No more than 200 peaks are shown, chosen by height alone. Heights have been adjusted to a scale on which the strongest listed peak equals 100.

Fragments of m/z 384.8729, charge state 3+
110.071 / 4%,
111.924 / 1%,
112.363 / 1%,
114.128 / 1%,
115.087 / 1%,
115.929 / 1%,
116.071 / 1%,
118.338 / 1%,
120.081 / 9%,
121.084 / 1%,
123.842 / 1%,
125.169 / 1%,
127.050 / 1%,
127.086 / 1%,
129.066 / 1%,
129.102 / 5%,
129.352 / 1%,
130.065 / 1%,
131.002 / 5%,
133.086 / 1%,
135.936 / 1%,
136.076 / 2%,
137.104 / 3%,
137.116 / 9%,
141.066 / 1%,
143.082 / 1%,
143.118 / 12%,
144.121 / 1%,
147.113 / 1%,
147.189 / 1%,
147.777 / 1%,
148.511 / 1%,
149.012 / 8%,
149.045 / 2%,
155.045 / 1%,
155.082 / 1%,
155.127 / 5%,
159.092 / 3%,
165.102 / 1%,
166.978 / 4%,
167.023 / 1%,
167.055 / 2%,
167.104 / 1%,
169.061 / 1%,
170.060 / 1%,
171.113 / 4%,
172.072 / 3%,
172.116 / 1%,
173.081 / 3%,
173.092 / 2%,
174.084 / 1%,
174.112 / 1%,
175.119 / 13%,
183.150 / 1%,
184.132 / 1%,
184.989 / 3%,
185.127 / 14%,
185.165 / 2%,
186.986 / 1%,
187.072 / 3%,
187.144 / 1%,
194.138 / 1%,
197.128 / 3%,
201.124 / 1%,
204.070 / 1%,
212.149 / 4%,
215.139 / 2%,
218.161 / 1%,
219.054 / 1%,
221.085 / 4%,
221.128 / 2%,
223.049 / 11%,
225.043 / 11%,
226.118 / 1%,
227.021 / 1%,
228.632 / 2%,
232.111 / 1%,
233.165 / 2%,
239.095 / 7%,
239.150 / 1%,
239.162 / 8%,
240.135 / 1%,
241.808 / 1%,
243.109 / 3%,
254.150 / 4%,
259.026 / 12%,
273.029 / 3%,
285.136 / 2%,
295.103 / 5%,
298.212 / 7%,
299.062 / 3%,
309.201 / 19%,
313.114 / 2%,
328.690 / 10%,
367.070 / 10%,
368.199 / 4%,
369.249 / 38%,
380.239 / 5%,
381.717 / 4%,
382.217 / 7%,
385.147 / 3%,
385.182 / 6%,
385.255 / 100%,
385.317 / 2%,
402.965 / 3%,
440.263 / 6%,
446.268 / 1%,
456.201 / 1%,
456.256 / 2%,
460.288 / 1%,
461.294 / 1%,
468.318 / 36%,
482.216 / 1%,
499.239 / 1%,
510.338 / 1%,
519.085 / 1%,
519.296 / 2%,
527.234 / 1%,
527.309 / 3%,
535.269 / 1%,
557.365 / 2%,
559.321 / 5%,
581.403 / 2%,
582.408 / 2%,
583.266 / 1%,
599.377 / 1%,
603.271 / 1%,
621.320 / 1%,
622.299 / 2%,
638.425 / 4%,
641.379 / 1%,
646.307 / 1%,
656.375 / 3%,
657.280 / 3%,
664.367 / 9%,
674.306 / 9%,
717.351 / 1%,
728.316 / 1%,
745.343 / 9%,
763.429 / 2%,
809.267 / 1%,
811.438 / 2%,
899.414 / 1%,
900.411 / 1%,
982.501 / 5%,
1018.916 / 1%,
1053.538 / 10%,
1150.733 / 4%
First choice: VAGNFHFAPGK(+8.01) (prob. 0.99)
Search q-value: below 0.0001
Species: Homo sapiens
Interpreted peaks:
110.071 imm(H)
120.081 imm(F)
121.084 imm(F) 13C
137.116 y1-H2O
143.118 a2
144.121 a2 13C
155.127 y1
171.113 b2
172.116 b2 13C
194.138 y2-H2O
212.149 y2
309.201 y3
380.239 y4
527.309 y5
664.367 y6
811.438 y7
982.501 y9
1053.538 y10

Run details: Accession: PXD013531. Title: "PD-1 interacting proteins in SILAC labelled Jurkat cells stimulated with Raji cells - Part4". The sample is from Homo sapiens. Experimental condition: strain: Jurkat T cells with heavy-labelled Raji B cells; material: PD-1-OST affinity-purified complexes from cell lysate; extract: Strep-Tactin affinity purification. The proteins had been digested by trypsin. What were the spectra measured on? Orbitrap Fusion Lumos. The software merged each recognised isotope cluster into one peak at charge 1.